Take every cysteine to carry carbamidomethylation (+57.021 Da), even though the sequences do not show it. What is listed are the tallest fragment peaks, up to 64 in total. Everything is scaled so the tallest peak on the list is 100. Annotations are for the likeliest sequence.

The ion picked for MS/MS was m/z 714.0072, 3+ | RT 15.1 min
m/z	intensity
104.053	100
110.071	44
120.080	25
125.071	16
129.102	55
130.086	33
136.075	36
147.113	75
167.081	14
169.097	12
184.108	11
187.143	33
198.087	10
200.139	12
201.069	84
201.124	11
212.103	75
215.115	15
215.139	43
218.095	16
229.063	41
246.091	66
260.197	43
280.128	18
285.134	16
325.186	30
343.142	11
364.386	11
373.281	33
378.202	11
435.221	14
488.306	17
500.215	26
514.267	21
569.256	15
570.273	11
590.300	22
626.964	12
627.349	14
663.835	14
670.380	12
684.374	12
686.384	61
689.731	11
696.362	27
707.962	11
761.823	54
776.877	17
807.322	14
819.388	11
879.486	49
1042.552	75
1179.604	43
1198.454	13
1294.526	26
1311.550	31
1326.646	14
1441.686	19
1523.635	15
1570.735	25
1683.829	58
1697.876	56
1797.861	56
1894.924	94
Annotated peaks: 104.053 = M immonium; 110.071 = H immonium; 120.080 = F immonium; 129.102 = y1-H2O; 130.086 = y1-NH3; 136.075 = Y immonium; 147.113 = y1; 184.108 = NP-CO internal; 187.143 = y3++; 212.103 = NP internal; 218.095 = a2; 229.063 = b2-NH3; 246.091 = b2; 260.197 = y2; 285.134 = FH internal; 325.186 = PNL internal; 343.142 = b3; 373.281 = y3; 488.306 = y4; 569.256 = PNLED internal; 570.273 = b5; 590.300 = y9++; 663.835 = y10++; 776.877 = y12-H2O++; 879.486 = y7; 1042.552 = y8; 1179.604 = y9; 1441.686 = y11; 1570.735 = y12; 1683.829 = y13; 1797.861 = y14; 1894.924 = y15
Possible identities:
1. MNPNLEDFHYDYIDLLK	99%
Molecular formula: C98H142N22O30S | Mass error: +0.7 ppm | Matched intensity: 64% | Residues the ladder does not order: M1-N2, D11-I13

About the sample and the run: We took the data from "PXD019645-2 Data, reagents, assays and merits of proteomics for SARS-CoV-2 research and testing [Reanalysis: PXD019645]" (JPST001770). Cleavage enzyme: trypsin. MS used: Orbitrap Fusion Lumos.